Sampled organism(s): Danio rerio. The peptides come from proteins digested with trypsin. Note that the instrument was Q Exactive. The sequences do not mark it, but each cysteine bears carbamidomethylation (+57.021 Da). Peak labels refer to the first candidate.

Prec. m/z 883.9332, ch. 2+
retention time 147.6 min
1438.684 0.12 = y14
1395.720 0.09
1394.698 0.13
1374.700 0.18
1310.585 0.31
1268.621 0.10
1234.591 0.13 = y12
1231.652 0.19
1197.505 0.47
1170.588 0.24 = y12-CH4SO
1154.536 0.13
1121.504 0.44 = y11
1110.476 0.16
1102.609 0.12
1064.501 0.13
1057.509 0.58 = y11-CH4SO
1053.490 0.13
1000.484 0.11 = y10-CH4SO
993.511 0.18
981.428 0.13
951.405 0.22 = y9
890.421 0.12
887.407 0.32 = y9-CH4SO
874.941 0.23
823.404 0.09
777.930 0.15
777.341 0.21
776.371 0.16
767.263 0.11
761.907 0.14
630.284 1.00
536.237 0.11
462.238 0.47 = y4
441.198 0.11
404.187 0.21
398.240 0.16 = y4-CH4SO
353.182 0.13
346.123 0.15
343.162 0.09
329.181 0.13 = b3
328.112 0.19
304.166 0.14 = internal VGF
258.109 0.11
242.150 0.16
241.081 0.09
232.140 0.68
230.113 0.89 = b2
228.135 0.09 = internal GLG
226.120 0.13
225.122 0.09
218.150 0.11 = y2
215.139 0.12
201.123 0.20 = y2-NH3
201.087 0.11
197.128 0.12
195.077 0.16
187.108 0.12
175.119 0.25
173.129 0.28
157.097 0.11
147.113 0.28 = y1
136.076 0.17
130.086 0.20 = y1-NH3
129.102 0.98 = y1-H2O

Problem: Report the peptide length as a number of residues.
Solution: The peptide is 17 residues long.

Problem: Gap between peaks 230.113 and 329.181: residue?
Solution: The gap comes to 99.068. The residue that fits is valine (V), residue mass 99.068.

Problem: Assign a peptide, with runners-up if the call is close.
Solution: TQVGFIGLGNM[Oxidation]GNPM[Oxidation]AK
Posterior probability: 0.99

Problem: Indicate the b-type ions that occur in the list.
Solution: b2 and b3.

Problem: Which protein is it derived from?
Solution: 3-hydroxyisobutyrate dehydrogenase (hibadhb, Q7SXJ4), residues 33 to 49.